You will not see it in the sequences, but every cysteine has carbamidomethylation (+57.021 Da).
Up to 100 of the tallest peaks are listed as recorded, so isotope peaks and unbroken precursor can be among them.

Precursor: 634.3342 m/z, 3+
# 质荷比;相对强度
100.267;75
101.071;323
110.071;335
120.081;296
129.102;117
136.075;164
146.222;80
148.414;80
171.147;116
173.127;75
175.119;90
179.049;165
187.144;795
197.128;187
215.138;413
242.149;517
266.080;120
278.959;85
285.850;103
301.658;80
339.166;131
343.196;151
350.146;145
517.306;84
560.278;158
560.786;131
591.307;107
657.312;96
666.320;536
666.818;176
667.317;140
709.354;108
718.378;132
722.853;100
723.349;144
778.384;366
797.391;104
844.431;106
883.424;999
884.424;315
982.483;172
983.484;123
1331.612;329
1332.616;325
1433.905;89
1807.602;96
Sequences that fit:
- ITIQLPDHVSSSATQFR via the M+1 peak - 85%
- none of these - 15%
Chemical formula: C83H134N24O27 | Monoisotopic mass: 1898.9850 Da | Matched intensity: 77% | Taxon: Homo sapiens | Precursor neutral mass: 1899.981 Da (M+1 peak) | Order not fixed by the main ion series: I1-T2, I3-Q4, P6-D7, S12-F16
Identified fragments: 101.07 imm Q; 110.07 imm H; 120.08 imm F; 175.12 y1; 187.14 a2; 197.13 b2-H2O; 215.14 b2; 242.15 int IQ; 343.20 int TIQ; 350.15 int PDH; 560.28 y10²⁺; 657.31 y12-H2O²⁺; 666.32 y12²⁺; 666.82 y12²⁺+i; 667.32 y12²⁺+2i; 709.35 y6; 722.85 y13²⁺; 723.35 y13²⁺+i; 778.38 y7-H2O; 883.42 y8; 884.42 y8+i; 982.48 y9; 983.48 y9+i; 1331.61 y12; 1332.62 y12+i

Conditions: organism=Homo sapiens. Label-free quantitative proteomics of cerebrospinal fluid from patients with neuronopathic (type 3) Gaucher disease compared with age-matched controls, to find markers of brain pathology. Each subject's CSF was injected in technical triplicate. Sample details: material: cerebrospinal fluid; method: label-free nanoLC-MS/MS, Q Exactive DDA Top12. Fragmentation was done with HCD.